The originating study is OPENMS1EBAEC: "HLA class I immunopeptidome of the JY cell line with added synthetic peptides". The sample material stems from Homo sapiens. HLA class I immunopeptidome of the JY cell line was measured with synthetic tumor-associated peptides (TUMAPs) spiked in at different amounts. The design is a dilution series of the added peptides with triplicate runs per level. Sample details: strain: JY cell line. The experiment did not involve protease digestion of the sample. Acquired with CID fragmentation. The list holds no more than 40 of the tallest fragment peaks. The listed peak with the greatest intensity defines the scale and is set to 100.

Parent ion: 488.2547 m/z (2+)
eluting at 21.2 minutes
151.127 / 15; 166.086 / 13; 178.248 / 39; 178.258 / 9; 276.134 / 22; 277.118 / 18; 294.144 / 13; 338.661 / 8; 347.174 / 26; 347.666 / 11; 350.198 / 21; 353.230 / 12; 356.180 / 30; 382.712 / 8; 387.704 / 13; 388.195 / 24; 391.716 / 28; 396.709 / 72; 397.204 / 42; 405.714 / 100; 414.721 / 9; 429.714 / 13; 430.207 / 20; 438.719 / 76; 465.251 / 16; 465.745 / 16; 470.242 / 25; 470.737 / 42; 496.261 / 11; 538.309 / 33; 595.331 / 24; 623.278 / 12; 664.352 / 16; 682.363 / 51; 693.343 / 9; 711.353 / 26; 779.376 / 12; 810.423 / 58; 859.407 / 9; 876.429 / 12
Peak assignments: {"166.086": "y1", "294.144": "y2", "623.278": "y6", "779.376": "y7", "876.429": "y8", "438.719": "y8++", "353.230": "b3", "538.309": "b5", "595.331": "b6", "682.363": "b7", "810.423": "b8", "405.714": "b8++", "276.134": "y2-H2O", "277.118": "y2-NH3", "859.407": "y8-NH3", "429.714": "y8-H2O++", "430.207": "y8-NH3++", "664.352": "b7-H2O", "396.709": "b8-H2O++", "397.204": "b8-NH3++", "496.261": "internal PRGQG"}
What it could be:
1. VPRGQGSQF	firm, 99%
PTMs: none
Formula: C42H66N14O13
Precursor mass error: +1.5 ppm
Backbone bonds with an ion: 7 of 8
Protein: Protein phosphatase 1 regulatory subunit 15A (PPP1R15A, O75807)
Species: Homo sapiens
Neutral mass: 974.495 Da